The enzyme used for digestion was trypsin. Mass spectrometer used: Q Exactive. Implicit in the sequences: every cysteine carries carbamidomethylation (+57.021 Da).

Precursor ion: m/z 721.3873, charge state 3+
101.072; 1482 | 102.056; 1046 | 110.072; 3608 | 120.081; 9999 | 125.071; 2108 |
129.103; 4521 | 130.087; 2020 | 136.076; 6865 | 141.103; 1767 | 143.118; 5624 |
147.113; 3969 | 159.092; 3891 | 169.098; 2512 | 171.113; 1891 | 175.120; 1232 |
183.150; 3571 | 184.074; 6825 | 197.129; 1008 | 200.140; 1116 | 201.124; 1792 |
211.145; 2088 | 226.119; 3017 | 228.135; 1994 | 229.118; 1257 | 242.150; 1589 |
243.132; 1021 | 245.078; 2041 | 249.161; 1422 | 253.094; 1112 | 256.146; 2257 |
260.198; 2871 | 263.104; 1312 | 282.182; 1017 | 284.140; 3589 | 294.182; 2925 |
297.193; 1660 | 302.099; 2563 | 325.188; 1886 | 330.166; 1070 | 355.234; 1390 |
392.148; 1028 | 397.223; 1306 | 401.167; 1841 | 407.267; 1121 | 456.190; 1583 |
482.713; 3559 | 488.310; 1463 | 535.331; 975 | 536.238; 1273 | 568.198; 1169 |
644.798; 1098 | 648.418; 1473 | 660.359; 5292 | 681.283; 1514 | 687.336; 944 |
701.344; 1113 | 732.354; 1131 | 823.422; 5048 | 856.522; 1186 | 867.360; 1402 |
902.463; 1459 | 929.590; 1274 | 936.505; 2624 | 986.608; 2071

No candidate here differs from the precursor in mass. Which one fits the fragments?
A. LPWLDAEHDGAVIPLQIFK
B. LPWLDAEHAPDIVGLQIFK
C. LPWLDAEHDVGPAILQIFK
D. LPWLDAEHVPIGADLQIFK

Final answer: C, LPWLDAEHDVGPAILQIFK.

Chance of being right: 0.90
Peak assignments: 120.081 = F immonium | 129.103 = y1-H2O | 147.113 = y1 | 159.092 = W immonium | 110.072 = H immonium | 183.150 = a2 | 226.119 = GPA internal | 294.182 = y2 | 211.145 = b2 | 986.608 = y9 | 130.087 = y1-NH3 | 325.188 = VGPA internal | 101.072 = Q immonium | 648.418 = y5 | 355.234 = ILQ internal | 397.223 = b3 | 929.590 = y8 | 407.267 = y3 | 701.344 = b13(2+) | 102.056 = E immonium | 282.182 = PAI internal | 535.331 = y4